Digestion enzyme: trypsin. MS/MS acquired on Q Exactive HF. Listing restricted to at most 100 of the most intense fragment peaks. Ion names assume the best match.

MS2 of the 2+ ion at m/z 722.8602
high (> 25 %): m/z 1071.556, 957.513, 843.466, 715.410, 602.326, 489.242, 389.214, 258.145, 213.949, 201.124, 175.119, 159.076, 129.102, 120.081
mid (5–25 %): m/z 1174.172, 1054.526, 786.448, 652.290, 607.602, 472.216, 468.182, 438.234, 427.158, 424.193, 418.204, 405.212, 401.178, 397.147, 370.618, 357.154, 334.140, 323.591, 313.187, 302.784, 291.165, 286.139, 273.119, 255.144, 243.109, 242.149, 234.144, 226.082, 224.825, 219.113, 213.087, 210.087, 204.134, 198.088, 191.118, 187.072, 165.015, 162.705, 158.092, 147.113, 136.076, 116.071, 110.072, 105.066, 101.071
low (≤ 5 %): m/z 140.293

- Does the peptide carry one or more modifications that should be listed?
  No reportable modification.

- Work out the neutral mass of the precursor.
  Multiplying (m/z − 1.00728) by 2 gives a neutral mass of 1443.706 Da.

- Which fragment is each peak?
  101.071 -> immonium Q, 158.092 -> y1-NH3, 159.076 -> b2, 175.119 -> y1, 242.149 -> internal GAI, 243.109 -> internal QN, 273.119 -> y2-NH3, 313.187 -> internal IAQ, 357.154 -> internal QNN, 401.178 -> y3-NH3, 418.204 -> y3, 472.216 -> y4-NH3, 489.242 -> y4, 602.326 -> y5, 715.410 -> y6, 786.448 -> y7, 843.466 -> y8, 957.513 -> y9, 1054.526 -> y10-NH3, 1071.556 -> y10

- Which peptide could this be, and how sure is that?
  1. SASQNNGAIIAQDR | 0.99

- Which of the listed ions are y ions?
  y1, y3, y4, y5, y6, y7, y8, y9 and y10.